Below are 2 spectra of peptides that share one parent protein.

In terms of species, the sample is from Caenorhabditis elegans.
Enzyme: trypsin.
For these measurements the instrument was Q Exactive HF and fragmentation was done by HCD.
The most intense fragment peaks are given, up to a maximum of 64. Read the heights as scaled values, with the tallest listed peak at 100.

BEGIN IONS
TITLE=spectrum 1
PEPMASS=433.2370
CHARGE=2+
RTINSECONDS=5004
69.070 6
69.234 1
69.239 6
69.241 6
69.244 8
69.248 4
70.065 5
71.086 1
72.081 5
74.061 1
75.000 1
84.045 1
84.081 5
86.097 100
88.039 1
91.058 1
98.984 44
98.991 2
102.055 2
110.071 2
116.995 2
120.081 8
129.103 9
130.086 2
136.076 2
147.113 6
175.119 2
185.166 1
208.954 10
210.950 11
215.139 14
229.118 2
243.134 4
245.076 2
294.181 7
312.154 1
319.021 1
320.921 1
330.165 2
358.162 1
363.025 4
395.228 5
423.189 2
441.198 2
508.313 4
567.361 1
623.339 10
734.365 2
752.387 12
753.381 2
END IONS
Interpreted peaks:
m/z 147.113: y1
m/z 294.181: y2
m/z 395.228: y3
m/z 508.313: y4
m/z 623.339: y5
m/z 752.387: y6
m/z 243.134: b2
m/z 358.162: b3
m/z 129.103: y1-H2O
m/z 130.086: y1-NH3
m/z 215.139: a2
m/z 330.165: a3
m/z 229.118: int DL
m/z 245.076: int ED
m/z 74.061: imm T
m/z 84.045: imm E-H2O
m/z 84.081: imm K-NH3
m/z 86.097: imm L/I
m/z 88.039: imm D
m/z 102.055: imm E
m/z 120.081: imm F
Plausible peptides:
1. IEDLTFK [very high, 99%]

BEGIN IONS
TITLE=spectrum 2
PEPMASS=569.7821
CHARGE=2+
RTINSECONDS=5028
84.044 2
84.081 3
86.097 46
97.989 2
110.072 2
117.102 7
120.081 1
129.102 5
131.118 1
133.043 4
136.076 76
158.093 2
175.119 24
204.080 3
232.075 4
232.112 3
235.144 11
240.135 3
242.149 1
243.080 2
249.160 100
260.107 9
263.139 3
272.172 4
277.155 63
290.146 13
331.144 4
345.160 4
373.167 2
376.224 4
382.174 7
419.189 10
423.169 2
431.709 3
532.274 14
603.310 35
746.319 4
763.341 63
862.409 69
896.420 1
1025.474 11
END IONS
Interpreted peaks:
m/z 175.119: y1
m/z 290.146: y2
m/z 419.189: y3
m/z 532.274: y4
m/z 603.310: y5
m/z 763.341: y6
m/z 382.174: y6++
m/z 862.409: y7
m/z 431.709: y7++
m/z 1025.474: y8
m/z 277.155: b2
m/z 376.224: b3
m/z 158.093: y1-NH3
m/z 746.319: y6-NH3
m/z 373.167: y6-H2O++
m/z 249.160: a2
m/z 204.080: int C[+57.0215]A-CO
m/z 232.075: int C[+57.0215]A
m/z 232.112: int VC[+57.0215]-CO
m/z 235.144: int YV-CO
m/z 260.107: int VC[+57.0215]
m/z 263.139: int YV
m/z 331.144: int VC[+57.0215]A
m/z 345.160: int C[+57.0215]AI
m/z 423.169: int YVC[+57.0215]
m/z 84.044: imm E-H2O
m/z 86.097: imm L/I
m/z 133.043: imm C(cam)
m/z 136.076: imm Y
Plausible peptides:
1. LYVC[+57.0215]AIEDR [very high, 99%]

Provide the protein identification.
Protein arginine N-methyltransferase 1 (prmt-1, Q9U2X0).

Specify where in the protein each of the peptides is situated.
LYVCAIEDR (175-183), IEDLTFK (239-245).

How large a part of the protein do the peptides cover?
16 out of 348 residues (5%).